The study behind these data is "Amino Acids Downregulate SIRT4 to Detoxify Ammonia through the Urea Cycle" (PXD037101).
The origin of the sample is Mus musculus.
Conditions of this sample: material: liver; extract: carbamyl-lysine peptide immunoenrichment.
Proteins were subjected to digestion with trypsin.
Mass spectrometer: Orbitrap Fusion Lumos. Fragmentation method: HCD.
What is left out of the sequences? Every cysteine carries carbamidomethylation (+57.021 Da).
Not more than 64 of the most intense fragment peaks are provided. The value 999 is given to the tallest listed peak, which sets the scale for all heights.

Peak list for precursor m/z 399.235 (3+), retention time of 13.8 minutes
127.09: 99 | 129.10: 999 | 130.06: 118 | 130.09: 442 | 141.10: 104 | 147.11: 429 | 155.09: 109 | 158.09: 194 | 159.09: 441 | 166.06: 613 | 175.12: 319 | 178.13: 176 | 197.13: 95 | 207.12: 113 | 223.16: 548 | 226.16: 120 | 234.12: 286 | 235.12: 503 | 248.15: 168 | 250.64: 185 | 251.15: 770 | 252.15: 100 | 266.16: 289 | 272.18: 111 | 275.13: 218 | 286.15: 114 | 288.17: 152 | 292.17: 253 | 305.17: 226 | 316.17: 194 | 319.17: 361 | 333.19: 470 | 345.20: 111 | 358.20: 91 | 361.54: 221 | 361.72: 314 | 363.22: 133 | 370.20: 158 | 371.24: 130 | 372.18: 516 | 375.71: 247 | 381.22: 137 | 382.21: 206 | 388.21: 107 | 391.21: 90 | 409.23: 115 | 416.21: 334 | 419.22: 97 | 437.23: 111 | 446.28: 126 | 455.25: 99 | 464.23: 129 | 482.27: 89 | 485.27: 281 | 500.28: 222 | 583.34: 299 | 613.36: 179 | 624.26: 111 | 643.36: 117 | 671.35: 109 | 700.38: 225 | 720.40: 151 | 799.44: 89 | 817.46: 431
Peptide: IHKPHHIWK (confident)
Modifications: none
Elemental formula: C58H86N18O10
Monoisotopic mass: 1194.6774 Da
Explained intensity: 51%
Bond coverage: 8 of 8
From protein: Lathosterol oxidase (Sc5d, O88822)
Residues: 150-158
Organism: Mus musculus
Neutral mass: 1194.683 Da
Residues whose order the peaks leave open: none
Matched peaks:
127.09: 99 = ? | 129.10: 999 = y1-H2O | 130.06: 118 = ? | 130.09: 442 = y1-NH3 | 141.10: 104 = ? | 147.11: 429 = y1 | 155.09: 109 = ? | 158.09: 194 = ? | 159.09: 441 = W immonium | 166.06: 613 = ? | 175.12: 319 = ? | 178.13: 176 = ? | 197.13: 95 = ? | 207.12: 113 = ? | 223.16: 548 = a2 | 226.16: 120 = ? | 234.12: 286 = ? | 235.12: 503 = ? | 248.15: 168 = ? | 250.64: 185 = ? | 251.15: 770 = b2 | 252.15: 100 = ? | 266.16: 289 = ? | 272.18: 111 = ? | 275.13: 218 = ? | 286.15: 114 = ? | 288.17: 152 = ? | 292.17: 253 = y4²⁺ | 305.17: 226 = ? | 316.17: 194 = y2-NH3 | 319.17: 361 = ? | 333.19: 470 = y2 | 345.20: 111 = ? | 358.20: 91 = ? | 361.54: 221 = y8³⁺ | 361.72: 314 = ? | 363.22: 133 = HKP internal | 370.20: 158 = ? | 371.24: 130 = ? | 372.18: 516 = PHH internal | 375.71: 247 = b6²⁺ | 381.22: 137 = ? | 382.21: 206 = ? | 388.21: 107 = HHI internal | 391.21: 90 = ? | 409.23: 115 = y6²⁺ | 416.21: 334 = ? | 419.22: 97 = ? | 437.23: 111 = HIW internal | 446.28: 126 = y3 | 455.25: 99 = ? | 464.23: 129 = ? | 482.27: 89 = ? | 485.27: 281 = PHHI internal | 500.28: 222 = HKPH internal | 583.34: 299 = y4 | 613.36: 179 = b5 | 624.26: 111 = ? | 643.36: 117 = ? | 671.35: 109 = ? | 700.38: 225 = ? | 720.40: 151 = y5 | 799.44: 89 = ? | 817.46: 431 = y6